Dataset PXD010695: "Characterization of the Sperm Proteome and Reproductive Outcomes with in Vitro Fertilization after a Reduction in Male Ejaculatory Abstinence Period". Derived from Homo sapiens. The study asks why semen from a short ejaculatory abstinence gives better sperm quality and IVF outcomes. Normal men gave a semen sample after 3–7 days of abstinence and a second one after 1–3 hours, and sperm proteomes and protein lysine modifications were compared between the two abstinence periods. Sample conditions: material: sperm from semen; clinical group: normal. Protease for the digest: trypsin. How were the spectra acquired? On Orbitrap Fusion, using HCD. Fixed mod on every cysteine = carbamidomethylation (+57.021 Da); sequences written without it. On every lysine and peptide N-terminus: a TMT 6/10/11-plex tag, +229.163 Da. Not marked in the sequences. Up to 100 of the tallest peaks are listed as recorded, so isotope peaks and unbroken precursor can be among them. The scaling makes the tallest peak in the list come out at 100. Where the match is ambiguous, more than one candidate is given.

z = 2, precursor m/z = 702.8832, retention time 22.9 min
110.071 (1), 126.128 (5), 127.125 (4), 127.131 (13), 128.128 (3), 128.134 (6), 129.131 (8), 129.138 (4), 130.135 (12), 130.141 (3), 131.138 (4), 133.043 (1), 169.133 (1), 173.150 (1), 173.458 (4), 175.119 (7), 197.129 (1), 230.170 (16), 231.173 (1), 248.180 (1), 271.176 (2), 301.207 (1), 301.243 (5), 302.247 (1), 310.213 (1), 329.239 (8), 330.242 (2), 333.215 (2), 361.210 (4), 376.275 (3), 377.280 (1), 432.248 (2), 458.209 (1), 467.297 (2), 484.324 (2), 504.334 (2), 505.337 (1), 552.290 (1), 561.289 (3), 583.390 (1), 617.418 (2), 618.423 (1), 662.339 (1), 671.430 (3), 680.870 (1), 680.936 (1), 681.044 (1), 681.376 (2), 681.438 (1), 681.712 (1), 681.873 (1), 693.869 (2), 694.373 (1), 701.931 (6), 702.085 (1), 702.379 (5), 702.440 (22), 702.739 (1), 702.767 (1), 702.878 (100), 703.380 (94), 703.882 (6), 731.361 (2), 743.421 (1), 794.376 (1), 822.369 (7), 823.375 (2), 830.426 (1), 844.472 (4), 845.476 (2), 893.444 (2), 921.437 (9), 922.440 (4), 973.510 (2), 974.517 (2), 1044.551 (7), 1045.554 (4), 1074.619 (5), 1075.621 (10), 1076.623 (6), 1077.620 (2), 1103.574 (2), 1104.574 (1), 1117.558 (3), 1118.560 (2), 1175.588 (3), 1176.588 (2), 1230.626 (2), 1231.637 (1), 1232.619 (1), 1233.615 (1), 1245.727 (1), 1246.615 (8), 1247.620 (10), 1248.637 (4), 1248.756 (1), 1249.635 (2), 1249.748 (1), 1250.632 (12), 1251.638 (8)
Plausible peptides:
1. MAETCVPVLR - firm, 99%
Modified residues: only the fixed ones | Chemical formula: C57[13C]4H106N15[15N]O17S2 | Calculated monoisotopic mass: 1403.7468 Da | Matched intensity: 68% | Backbone bonds with an ion: 8 of 9 | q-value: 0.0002 | Source protein: Uromodulin (UMOD, P07911) | Protein positions: 213-222 | Organism: Homo sapiens | Precursor neutral mass: 1403.752 Da | Residues whose order the peaks leave open: P7-V8
Annotated peaks: 126.13 [tag reporter], 127.13 [tag reporter], 127.13 [tag reporter], 128.13 [tag reporter], 128.13 [tag reporter], 129.13 [tag reporter], 129.14 [tag reporter], 130.14 [tag reporter], 130.14 [tag reporter], 131.14 [tag reporter], 133.04 [imm(C(cam))], 175.12 [y1], 230.17 [cleaved tag], 231.17 [cleaved tag iso1], 271.18 [y2-NH3], 310.21 [int(PVL)], 333.22 [a1], 361.21 [b1], 432.25 [b2], 458.21 [int(TCVP)], 467.30 [y4-NH3], 484.32 [y4], 561.29 [b3], 583.39 [y5], 662.34 [b4], 693.87 [parent-H2O^2+], 694.37 [parent-H2O^2+ iso1], 702.88 [parent^2+], 703.38 [parent^2+ iso1], 703.88 [parent^2+ iso2], 743.42 [y6], 794.38 [a5], 822.37 [b5], 823.38 [b5 iso1], 844.47 [y7], 845.48 [y7 iso1], 893.44 [a6], 921.44 [b6], 922.44 [b6 iso1], 973.51 [y8], 974.52 [y8 iso1], 1044.55 [y9], 1045.55 [y9 iso1], 1117.56 [b8], 1118.56 [b8 iso1]